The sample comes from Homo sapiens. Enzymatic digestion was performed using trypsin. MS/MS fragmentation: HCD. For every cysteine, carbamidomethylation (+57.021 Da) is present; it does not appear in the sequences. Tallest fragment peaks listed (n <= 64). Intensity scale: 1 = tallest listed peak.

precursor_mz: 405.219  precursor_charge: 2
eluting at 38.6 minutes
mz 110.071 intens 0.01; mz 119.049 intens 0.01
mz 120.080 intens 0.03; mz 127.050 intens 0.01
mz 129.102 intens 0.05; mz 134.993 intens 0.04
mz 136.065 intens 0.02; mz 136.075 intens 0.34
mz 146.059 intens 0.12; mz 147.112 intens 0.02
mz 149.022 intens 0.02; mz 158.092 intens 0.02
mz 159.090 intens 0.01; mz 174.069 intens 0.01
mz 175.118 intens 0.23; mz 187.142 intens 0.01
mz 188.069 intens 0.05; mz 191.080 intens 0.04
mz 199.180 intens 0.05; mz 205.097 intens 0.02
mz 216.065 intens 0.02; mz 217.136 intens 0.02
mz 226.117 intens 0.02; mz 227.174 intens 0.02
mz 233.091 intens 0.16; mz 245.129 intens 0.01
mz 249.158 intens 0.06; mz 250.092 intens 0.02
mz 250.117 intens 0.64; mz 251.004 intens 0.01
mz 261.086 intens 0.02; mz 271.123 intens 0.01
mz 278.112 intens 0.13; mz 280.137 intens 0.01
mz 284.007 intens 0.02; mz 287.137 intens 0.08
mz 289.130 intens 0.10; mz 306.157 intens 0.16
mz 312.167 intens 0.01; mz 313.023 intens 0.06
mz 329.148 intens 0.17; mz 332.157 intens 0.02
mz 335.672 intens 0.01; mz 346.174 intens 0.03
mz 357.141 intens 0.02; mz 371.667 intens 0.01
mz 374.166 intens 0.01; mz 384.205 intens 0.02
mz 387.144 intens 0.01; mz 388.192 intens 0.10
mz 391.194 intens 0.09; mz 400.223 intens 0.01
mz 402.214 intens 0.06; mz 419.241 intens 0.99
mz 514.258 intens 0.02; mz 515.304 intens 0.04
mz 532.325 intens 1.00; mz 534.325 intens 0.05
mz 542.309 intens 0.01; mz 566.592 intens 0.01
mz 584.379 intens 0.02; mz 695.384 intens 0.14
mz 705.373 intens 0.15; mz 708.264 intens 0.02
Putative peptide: NYILMR, 70%; NYLLMR, 25%
Leucine and isoleucine cannot be told apart here.
Measured neutral mass: 808.423 Da
Identified fragments under the best match: y1 175.12; y2 306.16; y3 419.24; y4 532.33; y5 695.38; b2 278.11; b3 391.19; y1-NH3 158.09; y2-NH3 289.13; y3-NH3 402.21; b2-NH3 261.09; b3-NH3 374.17; a2 250.12; internal IL-CO 199.18; internal LM-CO 217.14; internal IL 227.17; internal LM 245.13; imm Y 136.08